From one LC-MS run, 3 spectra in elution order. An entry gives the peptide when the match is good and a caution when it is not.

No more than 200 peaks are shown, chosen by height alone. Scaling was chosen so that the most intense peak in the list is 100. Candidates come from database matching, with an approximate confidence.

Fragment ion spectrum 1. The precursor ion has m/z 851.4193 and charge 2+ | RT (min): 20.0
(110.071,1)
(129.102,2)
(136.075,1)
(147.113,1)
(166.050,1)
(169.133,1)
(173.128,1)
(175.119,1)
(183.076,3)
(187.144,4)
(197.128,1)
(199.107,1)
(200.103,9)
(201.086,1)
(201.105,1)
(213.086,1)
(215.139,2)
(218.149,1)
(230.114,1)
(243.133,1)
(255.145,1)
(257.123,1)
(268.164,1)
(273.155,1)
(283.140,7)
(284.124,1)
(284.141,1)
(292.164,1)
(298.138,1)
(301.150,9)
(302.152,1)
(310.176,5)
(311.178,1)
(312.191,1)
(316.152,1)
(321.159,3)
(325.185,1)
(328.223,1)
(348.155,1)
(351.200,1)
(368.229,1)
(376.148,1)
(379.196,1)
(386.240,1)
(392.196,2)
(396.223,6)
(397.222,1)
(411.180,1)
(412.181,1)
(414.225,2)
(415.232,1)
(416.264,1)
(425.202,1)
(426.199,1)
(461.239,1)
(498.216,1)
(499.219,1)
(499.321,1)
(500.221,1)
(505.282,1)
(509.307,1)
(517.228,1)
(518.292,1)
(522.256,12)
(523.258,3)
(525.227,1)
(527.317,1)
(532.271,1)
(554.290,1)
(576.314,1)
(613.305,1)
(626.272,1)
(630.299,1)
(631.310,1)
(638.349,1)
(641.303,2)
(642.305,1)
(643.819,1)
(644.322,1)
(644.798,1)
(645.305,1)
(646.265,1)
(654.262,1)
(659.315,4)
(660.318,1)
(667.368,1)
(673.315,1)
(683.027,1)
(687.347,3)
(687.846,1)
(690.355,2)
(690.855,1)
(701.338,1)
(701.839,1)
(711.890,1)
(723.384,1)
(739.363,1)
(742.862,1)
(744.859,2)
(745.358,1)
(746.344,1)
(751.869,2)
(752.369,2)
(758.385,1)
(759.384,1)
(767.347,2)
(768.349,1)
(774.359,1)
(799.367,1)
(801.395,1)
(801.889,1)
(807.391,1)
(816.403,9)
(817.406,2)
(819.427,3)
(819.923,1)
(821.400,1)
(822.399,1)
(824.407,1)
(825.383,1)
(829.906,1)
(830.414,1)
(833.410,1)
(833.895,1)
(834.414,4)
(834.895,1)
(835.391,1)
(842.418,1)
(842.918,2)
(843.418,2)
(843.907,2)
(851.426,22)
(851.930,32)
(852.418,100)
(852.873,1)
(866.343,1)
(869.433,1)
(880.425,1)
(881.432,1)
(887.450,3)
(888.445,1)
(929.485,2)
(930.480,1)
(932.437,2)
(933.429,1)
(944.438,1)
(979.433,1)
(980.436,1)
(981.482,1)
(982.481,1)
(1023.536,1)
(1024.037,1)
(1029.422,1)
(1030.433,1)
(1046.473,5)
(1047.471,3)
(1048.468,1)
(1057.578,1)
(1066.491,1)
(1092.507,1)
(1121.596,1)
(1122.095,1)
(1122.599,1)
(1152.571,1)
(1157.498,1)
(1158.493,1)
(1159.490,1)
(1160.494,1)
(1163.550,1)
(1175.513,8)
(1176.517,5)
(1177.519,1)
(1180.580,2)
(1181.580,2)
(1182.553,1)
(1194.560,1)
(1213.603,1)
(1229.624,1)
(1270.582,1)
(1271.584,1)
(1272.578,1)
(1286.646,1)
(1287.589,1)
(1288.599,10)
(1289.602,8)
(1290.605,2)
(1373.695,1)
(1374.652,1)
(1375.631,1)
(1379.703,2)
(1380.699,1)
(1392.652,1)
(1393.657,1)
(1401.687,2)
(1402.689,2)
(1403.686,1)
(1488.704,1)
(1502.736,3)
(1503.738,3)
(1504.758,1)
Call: AQTIIENC(pam)VHPDYK
Est. probability: 90%
Alternatives: none
Annotated peaks: 110.07 -> imm. H; 129.10 -> y1-H2O; 136.08 -> imm. Y; 147.11 -> y1; 183.08 -> b2-NH3; 187.14 -> internal-TI-CO; 197.13 -> internal-TI-H2O; 200.10 -> b2; 201.11 -> b2 iso1; 213.09 -> internal-PD; 215.14 -> internal-TI; 230.11 -> internal-QT; 243.13 -> internal-IE; 273.16 -> a3; 283.14 -> b3-H2O; 284.12 -> b3-NH3; 284.14 -> b3-H2O iso1; 292.16 -> y2-H2O; 301.15 -> b3; 302.15 -> b3 iso1; 310.18 -> y2; 311.18 -> y2 iso1; 328.22 -> internal-TII; 376.15 -> internal-PDY; 396.22 -> b4-H2O; 411.18 -> internal-C(pam)VH; 425.20 -> y3; 499.32 -> a5; 509.31 -> b5-H2O; 522.26 -> y4; 523.26 -> y4 iso1; 525.23 -> internal-NC(pam)VH; 527.32 -> b5; 638.35 -> b6-H2O; 641.30 -> y5-H2O; 642.31 -> y5-H2O iso1; 644.80 -> y10(2+); 645.31 -> y10(2+) iso1; 659.32 -> y5; 660.32 -> y5 iso1; 701.34 -> y11(2+); 701.84 -> y11(2+) iso1; 742.86 -> y12-H2O(2+); 751.87 -> y12(2+); 752.37 -> y12(2+) iso1; 758.39 -> y6; 759.38 -> y6 iso1; 807.39 -> y13-NH3(2+); 842.42 -> precursor-H2O(2+); 932.44 -> y7; 944.44 -> b8; 1046.47 -> y8; 1047.47 -> y8 iso1; 1048.47 -> y8 iso2; 1157.50 -> y9-H2O; 1158.49 -> y9-NH3; 1159.49 -> y9-NH3 iso1; 1160.49 -> y9-NH3 iso2; 1163.55 -> b10-NH3; 1175.51 -> y9; 1176.52 -> y9 iso1; 1177.52 -> y9 iso2; 1180.58 -> b10; 1181.58 -> b10 iso1; 1270.58 -> y10-H2O; 1271.58 -> y10-NH3; 1272.58 -> y10-NH3 iso1; 1288.60 -> y10; 1289.60 -> y10 iso1; 1290.61 -> y10 iso2; 1374.65 -> b12-H2O; 1375.63 -> b12-NH3; 1392.65 -> b12; 1393.66 -> b12 iso1; 1401.69 -> y11; 1402.69 -> y11 iso1; 1403.69 -> y11 iso2; 1502.74 -> y12; 1503.74 -> y12 iso1

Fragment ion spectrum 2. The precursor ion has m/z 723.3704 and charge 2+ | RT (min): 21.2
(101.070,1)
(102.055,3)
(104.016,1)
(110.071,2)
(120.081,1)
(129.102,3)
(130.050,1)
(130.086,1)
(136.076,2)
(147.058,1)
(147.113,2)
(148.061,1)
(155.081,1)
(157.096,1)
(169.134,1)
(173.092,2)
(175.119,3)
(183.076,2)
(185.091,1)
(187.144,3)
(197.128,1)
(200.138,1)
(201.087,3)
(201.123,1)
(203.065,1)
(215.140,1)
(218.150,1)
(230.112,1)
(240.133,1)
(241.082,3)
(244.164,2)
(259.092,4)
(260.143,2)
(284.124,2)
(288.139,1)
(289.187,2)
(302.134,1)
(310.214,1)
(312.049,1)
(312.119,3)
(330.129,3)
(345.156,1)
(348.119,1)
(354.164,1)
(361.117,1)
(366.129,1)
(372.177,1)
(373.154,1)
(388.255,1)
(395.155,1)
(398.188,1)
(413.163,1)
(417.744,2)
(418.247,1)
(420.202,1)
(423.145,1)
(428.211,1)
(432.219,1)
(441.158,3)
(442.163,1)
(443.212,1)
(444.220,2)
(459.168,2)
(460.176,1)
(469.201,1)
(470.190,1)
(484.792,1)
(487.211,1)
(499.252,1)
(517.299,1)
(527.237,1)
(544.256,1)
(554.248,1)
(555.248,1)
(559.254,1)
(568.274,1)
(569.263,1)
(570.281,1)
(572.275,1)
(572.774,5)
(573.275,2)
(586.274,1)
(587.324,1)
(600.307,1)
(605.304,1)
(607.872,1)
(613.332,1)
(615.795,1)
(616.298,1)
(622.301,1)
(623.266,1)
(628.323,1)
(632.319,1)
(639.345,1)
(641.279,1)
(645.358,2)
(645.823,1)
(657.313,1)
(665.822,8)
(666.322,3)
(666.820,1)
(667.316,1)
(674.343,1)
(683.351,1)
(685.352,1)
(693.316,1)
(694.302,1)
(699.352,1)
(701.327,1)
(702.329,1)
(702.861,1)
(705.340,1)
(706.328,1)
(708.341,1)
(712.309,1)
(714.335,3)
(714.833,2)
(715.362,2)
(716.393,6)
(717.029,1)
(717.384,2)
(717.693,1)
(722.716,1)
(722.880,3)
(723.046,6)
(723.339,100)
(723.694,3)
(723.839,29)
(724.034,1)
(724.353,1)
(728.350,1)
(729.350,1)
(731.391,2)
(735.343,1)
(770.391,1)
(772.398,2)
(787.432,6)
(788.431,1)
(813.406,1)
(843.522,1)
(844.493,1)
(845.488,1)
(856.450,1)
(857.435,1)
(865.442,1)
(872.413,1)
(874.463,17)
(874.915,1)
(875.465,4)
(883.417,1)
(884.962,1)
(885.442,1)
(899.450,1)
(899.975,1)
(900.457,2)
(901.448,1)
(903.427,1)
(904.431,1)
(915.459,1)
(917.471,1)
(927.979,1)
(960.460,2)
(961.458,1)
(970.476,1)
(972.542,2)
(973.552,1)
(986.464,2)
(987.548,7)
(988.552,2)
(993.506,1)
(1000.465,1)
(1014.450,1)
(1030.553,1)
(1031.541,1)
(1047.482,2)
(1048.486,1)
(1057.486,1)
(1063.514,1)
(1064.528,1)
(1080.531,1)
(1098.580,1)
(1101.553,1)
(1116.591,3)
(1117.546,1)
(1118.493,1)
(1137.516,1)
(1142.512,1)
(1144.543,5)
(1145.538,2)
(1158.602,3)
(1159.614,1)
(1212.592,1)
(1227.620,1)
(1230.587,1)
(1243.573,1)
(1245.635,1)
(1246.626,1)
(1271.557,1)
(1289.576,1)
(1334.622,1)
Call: LC(pam)GEGAIVTATDPK
Est. probability: 40%
Alternatives: none
Annotated peaks: 102.06 -> imm. E; 129.10 -> y1-H2O; 130.09 -> y1-NH3; 147.11 -> y1; 244.16 -> y2; 260.14 -> a2; 288.14 -> b2; 345.16 -> b3; 443.21 -> y4-NH3; 632.32 -> y6; 731.39 -> y7; 844.49 -> y8; 915.46 -> b9; 972.54 -> y10; 973.55 -> y10 iso1; 1158.60 -> y12; 1159.61 -> y12 iso1

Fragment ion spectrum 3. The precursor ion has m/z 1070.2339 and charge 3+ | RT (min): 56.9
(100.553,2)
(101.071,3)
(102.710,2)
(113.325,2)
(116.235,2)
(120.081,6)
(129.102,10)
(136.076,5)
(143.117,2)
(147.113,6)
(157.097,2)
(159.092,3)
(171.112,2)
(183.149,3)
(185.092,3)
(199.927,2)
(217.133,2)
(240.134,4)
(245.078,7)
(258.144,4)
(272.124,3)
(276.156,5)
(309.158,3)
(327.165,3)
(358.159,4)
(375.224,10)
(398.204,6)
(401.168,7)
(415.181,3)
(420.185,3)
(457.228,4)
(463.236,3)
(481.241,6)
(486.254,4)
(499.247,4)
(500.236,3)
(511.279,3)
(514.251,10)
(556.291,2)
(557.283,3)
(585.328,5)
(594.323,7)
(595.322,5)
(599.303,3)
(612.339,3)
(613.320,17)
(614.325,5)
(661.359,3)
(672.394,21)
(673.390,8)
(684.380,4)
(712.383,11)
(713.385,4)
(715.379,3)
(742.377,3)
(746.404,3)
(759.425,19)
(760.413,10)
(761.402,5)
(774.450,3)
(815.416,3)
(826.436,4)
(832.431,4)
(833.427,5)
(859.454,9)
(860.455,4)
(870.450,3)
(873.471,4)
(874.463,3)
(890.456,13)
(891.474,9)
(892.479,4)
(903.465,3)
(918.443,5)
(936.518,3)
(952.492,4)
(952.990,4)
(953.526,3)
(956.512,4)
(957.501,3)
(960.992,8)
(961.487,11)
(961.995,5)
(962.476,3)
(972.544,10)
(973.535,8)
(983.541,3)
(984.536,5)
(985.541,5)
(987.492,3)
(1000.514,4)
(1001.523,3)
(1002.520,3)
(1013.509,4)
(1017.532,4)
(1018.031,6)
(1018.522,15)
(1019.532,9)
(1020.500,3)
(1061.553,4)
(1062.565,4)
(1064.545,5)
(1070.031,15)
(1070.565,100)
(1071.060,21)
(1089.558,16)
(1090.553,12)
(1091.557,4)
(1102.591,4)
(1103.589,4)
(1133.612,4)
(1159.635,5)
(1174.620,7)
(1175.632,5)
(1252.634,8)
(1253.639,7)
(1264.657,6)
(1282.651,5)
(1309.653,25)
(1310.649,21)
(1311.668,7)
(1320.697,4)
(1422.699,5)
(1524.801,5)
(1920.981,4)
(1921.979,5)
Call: GVDEIVVFLMALPTQATLGYAQMSPSIVEK at M+1
Est. probability: 99%
Alternatives: none
Annotated peaks: 101.07 -> imm. Q; 120.08 -> imm. F; 129.10 -> a2; 136.08 -> imm. Y; 143.12 -> internal-LG-CO; 147.11 -> y1; 157.10 -> b2; 171.11 -> internal-LG; 185.09 -> internal-SP; 245.08 -> internal-DE; 258.14 -> y2-H2O; 272.12 -> b3; 276.16 -> y2; 309.16 -> internal-PTQ-H2O; 327.17 -> internal-PTQ; 358.16 -> internal-DEI; 375.22 -> y3; 398.20 -> internal-PTQA; 401.17 -> b4; 420.19 -> internal-GYAQ; 457.23 -> internal-VDEI; 463.24 -> internal-FLMA; 486.25 -> a5; 514.25 -> b5; 585.33 -> a6; 612.34 -> internal-PTQATL; 613.32 -> b6; 614.33 -> b6 iso1; 672.39 -> y6; 712.38 -> b7; 713.39 -> b7 iso1; 759.43 -> y7; 859.45 -> b8; 860.46 -> b8 iso1; 890.46 -> y8; 903.47 -> y17-H2O(2+); 960.99 -> y18(2+); 961.49 -> y18(2+) iso1; 962.00 -> y18(2+) iso2; 972.54 -> b9; 1000.51 -> y9-H2O; 1001.52 -> y9-H2O iso1; 1002.52 -> y9-H2O iso2; 1017.53 -> y19(2+); 1018.03 -> y19(2+) iso1; 1018.52 -> y9; 1019.53 -> y9 iso1; 1089.56 -> y10; 1090.55 -> y10 iso1; 1091.56 -> y10 iso2; 1174.62 -> b11; 1175.63 -> b11 iso1; 1252.63 -> y11; 1253.64 -> y11 iso1; 1309.65 -> y12; 1310.65 -> y12 iso1; 1920.98 -> y18; 1921.98 -> y18 iso1

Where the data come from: Biological source: Akkermansia muciniphila ATCC BAA-835. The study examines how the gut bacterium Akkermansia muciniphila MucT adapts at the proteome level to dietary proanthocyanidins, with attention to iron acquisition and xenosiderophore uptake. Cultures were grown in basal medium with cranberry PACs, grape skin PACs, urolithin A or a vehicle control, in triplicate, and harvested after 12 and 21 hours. Digested with trypsin. Instrument: Orbitrap Exploris 480; fragmentation: HCD.